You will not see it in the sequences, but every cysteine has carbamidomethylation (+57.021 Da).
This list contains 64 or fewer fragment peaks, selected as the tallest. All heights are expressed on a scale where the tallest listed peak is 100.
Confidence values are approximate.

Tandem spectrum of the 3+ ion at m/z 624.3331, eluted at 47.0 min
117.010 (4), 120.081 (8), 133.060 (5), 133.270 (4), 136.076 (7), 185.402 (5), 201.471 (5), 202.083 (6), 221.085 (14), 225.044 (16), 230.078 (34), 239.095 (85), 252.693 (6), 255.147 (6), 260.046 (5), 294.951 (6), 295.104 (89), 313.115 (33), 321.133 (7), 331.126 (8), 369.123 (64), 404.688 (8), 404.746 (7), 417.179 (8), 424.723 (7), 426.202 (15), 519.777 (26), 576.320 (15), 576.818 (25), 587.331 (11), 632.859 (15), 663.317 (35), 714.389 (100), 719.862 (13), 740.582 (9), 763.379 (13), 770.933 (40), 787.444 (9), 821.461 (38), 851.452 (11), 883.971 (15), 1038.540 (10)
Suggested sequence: NDTIYILGGHSLANNIR
Assignment confidence: confident
Modified residues: none
Chemical formula: C81H131N25O26
Theoretical neutral mass: 1869.9697 Da
Backbone bonds with an ion: 8 of 16
Order not fixed by the main ion series: N1-D2, G8-H10, S11-L12, A13-R17
Ion assignments:
587.331,y5
787.444,y7 +SL
1038.540,y10 +GGH
519.777,y10^2+
576.320,y11^2+ +L
632.859,y12^2+ +I
714.389,y13^2+ +Y
770.933,y14^2+ +I
821.461,y15^2+ +T
230.078,b2 +ND
331.126,b3 +T
313.115,b3-H2O
426.202,b4-H2O
202.083,a2
136.076,immonium Y

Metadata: The biological source of the sample is Homo sapiens. Protease: trypsin. The data were collected using HCD fragmentation.